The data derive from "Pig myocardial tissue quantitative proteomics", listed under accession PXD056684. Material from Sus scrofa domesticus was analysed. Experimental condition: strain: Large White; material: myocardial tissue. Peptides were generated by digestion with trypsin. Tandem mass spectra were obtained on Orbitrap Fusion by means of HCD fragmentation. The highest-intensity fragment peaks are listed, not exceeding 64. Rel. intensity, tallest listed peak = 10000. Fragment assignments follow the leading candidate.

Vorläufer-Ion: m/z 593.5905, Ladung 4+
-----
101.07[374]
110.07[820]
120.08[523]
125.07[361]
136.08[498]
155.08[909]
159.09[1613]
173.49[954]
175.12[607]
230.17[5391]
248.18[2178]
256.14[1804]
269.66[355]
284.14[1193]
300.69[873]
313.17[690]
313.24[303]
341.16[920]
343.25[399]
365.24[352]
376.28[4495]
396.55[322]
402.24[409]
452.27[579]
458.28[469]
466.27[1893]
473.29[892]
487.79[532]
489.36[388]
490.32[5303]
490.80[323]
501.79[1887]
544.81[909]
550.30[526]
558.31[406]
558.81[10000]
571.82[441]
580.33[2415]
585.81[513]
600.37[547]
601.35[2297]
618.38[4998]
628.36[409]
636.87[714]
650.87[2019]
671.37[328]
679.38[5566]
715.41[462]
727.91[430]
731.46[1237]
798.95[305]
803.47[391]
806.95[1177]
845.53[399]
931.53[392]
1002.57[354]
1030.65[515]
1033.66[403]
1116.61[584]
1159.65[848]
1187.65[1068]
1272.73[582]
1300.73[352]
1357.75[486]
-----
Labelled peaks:
558.81,b8^2
679.38,b11^2
230.17,whole tag
490.32,y2
618.38,y3
376.28,y1
601.35,y3-NH3
650.87,b10^2
466.27,b6^2
501.79,b7^2
256.14,int(PW-CO)
159.09,W immonium
731.46,y4
284.14,int(PW)
1187.65,b9
341.16,int(GPW)
155.08,int(GP)
473.29,y2-NH3
1159.65,a9
1116.61,b8
1272.73,a10
600.37,y3-H2O
550.30,b8-NH3^2
120.08,F immonium
585.81,b9-NH3^2
1357.75,b11
715.41,b4-NH3
727.91,b12^2
402.24,b5^2
931.53,b6
803.47,b5
101.07,Q immonium
1002.57,b7
1300.73,b10
Proposed peptide: (+229.16)-RQFAAQANAIGPWIQNK(+229.16) (confidence 99%)
Chemical formula: C102[13C]8H173N29[15N]2O27
Theoretical neutral mass: 2370.3326 Da
Backbone bonds with an ion: 12 of 16
Protein: Actinin alpha 2 (ACTN2, A0A8D1QD64)